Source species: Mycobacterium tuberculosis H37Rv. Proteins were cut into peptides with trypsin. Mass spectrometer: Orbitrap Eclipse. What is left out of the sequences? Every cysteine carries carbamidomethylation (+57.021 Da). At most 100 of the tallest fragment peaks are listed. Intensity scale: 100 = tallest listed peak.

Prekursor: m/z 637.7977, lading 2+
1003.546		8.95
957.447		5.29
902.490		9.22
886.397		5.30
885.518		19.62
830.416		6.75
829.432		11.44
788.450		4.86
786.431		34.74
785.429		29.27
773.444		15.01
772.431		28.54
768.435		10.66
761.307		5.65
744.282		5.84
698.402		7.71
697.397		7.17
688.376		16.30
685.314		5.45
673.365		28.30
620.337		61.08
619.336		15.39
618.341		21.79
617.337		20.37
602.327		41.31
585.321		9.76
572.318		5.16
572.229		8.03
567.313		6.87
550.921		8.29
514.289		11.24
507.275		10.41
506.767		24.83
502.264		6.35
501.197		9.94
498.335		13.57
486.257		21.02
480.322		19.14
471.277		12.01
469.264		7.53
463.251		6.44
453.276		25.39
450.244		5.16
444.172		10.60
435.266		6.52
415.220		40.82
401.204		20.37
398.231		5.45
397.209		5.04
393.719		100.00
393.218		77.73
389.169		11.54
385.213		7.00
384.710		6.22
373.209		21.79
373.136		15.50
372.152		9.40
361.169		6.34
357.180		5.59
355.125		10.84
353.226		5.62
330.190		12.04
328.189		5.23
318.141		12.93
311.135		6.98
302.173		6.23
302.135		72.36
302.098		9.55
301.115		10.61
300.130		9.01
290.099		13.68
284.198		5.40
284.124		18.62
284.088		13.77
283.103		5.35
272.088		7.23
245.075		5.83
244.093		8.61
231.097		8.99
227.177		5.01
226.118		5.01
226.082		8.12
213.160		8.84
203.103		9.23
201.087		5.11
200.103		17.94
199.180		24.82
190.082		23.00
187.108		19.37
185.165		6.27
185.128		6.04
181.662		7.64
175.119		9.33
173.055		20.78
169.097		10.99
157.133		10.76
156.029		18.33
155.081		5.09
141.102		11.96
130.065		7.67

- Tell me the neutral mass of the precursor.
  The calculation (m/z − 1.00728) × 2 returns 1273.581 Da.

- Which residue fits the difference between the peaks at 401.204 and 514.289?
  Subtraction gives 113.085, which matches the residue mass of leucine or isoleucine (L/I) (113.084).

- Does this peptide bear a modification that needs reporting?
  No.

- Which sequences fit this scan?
  VSDVLAGDEAQNG
Confidence in the match: 99%

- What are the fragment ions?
  169.097 is b2-H2O; 173.055 is y2-NH3; 187.108 is b2; 190.082 is y2; 284.124 is b3-H2O; 300.130 is y3-H2O; 301.115 is y3-NH3; 302.135 is b3; 318.141 is y3; 372.152 is y4-NH3; 373.209 is a4; 401.204 is b4; 501.197 is y5-NH3; 514.289 is b5; 567.313 is b6-H2O; 585.321 is b6; 744.282 is y8-NH3; 761.307 is y8; 957.447 is b10

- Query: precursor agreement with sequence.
  The theoretical m/z is 637.7966, which gives an error of +1.7 ppm.

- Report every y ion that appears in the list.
  y2, y3 and y8.

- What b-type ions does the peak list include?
  b2, b3, b4, b5, b6 and b10.